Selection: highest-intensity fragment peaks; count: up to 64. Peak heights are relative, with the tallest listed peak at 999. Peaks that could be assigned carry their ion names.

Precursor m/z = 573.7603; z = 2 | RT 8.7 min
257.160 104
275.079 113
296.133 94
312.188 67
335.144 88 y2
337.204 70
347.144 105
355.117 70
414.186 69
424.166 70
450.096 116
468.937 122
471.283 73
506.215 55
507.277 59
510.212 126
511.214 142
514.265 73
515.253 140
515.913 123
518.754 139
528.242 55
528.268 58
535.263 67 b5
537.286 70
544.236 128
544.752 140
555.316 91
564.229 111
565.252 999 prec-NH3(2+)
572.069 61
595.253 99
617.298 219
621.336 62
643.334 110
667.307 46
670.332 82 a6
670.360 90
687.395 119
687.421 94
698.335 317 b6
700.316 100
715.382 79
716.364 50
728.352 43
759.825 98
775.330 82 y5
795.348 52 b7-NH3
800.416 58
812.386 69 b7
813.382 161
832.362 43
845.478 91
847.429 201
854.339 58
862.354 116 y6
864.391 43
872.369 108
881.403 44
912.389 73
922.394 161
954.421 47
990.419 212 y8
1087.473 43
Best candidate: RGASYYNC(+57.02)R [99%]
Mods: carbamidomethylation on C8
Chemical formula: C47H71N17O15S
Calculated mass: 1145.5036 Da
Bond coverage: 6 of 8
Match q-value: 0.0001
Residues the ladder does not order: G2-A3, C8-R9

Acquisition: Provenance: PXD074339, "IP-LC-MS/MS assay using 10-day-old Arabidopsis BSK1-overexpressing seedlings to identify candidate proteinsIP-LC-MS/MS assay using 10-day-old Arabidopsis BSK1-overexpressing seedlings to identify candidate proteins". Derived from Arabidopsis thaliana. The study seeks proteins that interact with the kinase BSK1 in Arabidopsis. Recorded for this sample: material: seedlings; time: 10 days; extract: anti-GFP immunoprecipitation. Protease used: trypsin. The measurements used timsTOF Pro as the mass spectrometer and CID for fragmentation.